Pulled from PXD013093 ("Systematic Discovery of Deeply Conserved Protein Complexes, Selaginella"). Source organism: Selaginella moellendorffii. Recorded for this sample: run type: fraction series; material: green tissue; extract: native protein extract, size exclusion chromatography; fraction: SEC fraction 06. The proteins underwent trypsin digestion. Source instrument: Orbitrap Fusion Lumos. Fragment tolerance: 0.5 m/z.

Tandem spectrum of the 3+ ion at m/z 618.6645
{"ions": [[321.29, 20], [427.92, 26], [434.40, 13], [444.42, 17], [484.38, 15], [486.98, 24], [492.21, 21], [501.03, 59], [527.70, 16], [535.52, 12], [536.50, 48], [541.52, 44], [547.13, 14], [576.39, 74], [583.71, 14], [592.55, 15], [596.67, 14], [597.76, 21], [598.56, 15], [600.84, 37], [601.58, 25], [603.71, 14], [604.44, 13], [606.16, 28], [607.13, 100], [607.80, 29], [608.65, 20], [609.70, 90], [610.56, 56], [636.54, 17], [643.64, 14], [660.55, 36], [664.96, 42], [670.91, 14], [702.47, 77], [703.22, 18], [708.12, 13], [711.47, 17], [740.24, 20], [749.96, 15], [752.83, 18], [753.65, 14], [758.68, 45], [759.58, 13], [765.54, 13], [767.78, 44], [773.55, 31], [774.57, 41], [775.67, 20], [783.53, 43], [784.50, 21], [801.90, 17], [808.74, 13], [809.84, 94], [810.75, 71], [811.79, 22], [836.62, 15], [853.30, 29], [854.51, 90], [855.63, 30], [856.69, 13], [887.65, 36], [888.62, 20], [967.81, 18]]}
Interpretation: FRQDLINIAM[Oxidation]TTLSSK 0.99
Chemical formula: C80H136N22O26S
Theoretical neutral mass: 1852.9717 Da
Precursor mass error: -0.0 ppm
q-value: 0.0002
Measured neutral mass: 1852.972 Da
Order taken from the database: F1-I6, S14-K16
Fragment matches: y(3) (321.29), y(8)^2 (427.92), y(4) (434.40), b(7)^2 (444.42), y(9)^2 (484.38), b(8)^2 (501.03), y(5) (535.52), b(9)^2 (536.50), y(10)^2 (541.52), y(6) (636.54), b(11)^2 or b(5) (660.55), y(7)-H2O (765.54), b(13)^2 (767.78), b(6) (773.55), y(7) (783.53), y(7) isotope (784.50), y(8) or b(15)^2 (854.51), b(7) (887.65), b(7) isotope (888.62)